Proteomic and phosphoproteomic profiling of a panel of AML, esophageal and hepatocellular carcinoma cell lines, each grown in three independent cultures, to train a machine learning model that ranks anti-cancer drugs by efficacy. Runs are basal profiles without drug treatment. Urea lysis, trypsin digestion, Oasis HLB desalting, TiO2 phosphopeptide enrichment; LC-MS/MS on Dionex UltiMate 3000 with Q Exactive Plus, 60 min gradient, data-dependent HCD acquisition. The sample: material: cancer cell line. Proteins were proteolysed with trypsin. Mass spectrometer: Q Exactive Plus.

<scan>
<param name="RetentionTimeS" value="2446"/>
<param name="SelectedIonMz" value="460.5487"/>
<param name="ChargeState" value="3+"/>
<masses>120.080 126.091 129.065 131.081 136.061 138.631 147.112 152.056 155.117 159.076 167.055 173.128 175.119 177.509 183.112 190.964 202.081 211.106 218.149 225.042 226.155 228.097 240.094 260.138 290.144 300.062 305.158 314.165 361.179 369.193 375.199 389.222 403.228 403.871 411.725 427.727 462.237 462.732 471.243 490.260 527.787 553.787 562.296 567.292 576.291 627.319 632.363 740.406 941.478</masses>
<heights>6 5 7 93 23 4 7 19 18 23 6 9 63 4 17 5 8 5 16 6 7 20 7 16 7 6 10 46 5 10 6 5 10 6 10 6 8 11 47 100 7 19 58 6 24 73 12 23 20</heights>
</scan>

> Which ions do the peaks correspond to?
131.08 [a(2)], 159.08 [b(2)], 175.12 [y(1)], 202.08 [internal SN], 228.10 [b(3)-H3PO4], 290.14 [y(2)], 305.16 [y(5)-H2O²⁺], 314.17 [y(5)²⁺], 403.23 [y(3)], 427.73 [y(7)²⁺], 462.24 [y(8)-H2O²⁺], 462.73 [y(8)-NH3²⁺], 471.24 [y(8)²⁺], 490.26 [y(4)], 527.79 [y(9)²⁺], 562.30 [y(10)-H3PO4²⁺], 627.32 [y(5)], 740.41 [y(6)], 941.48 [y(8)]

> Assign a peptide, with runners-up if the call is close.
SAS(+79.97)LSNLHSLDR
Confidence: confident

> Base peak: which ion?
The signal at m/z 490.260 is annotated y(4): the last 4 residues (SLDR), charge 1+.